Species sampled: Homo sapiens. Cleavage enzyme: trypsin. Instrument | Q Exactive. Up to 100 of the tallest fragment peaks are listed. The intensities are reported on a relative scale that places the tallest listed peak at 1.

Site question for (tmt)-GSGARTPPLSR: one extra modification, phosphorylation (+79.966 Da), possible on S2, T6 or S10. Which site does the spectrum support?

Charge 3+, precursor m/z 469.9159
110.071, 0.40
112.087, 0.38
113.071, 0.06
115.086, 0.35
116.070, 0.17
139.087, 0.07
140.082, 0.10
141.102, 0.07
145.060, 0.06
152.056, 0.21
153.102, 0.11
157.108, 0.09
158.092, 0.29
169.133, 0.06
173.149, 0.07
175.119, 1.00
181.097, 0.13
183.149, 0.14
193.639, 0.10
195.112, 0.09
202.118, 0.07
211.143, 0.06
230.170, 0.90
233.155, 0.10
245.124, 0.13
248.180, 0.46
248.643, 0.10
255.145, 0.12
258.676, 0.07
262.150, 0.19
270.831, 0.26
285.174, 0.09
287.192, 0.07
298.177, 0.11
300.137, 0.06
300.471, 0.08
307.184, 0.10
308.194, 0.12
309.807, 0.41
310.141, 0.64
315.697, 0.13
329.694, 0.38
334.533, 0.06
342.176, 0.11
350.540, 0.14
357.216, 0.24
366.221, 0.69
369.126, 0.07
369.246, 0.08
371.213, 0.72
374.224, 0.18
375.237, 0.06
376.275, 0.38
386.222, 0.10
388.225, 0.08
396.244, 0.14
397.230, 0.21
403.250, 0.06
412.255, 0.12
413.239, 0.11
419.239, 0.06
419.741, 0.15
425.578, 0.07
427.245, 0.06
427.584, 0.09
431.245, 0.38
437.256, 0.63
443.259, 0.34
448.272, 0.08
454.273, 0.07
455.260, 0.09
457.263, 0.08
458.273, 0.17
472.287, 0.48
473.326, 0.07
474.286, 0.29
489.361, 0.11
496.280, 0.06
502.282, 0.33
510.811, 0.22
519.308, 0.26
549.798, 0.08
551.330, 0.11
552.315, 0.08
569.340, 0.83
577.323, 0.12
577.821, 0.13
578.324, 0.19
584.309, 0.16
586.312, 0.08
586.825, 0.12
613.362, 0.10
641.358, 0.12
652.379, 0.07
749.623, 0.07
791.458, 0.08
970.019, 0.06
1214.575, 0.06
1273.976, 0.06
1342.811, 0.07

The signal assigned to b5(2+) at 329.694, b3 at 431.245 and b4 at 502.282 is compatible with T6 and not with S2. T6 accounts for y2 at 262.150, y4 at 472.287 and y5 at 569.340, which S10 cannot do. With the modification at T6, the peptide reads (tmt)-GSGART(ph)PPLSR.

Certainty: very high
Peak annotations: 112.087 = immonium R-NH3; 157.108 = y1-H2O; 158.092 = y1-NH3; 175.119 = y1; 230.170 = intact tag; 245.124 = y2-NH3; 262.150 = y2; 285.174 = y5(2+); 287.192 = b1; 298.177 = int PLS; 329.694 = b5(2+); 371.213 = b6-H3PO4(2+); 374.224 = b2; 375.237 = y3; 403.250 = a3; 419.741 = b7-H3PO4(2+); 431.245 = b3; 437.256 = p-H3PO4(3+); 454.273 = y4-H2O; 455.260 = y4-NH3; 472.287 = y4; 474.286 = a4; 502.282 = b4; 551.330 = y5-H2O; 552.315 = y5-NH3; 569.340 = y5; 641.358 = b5-NH3; 652.379 = y6-H3PO4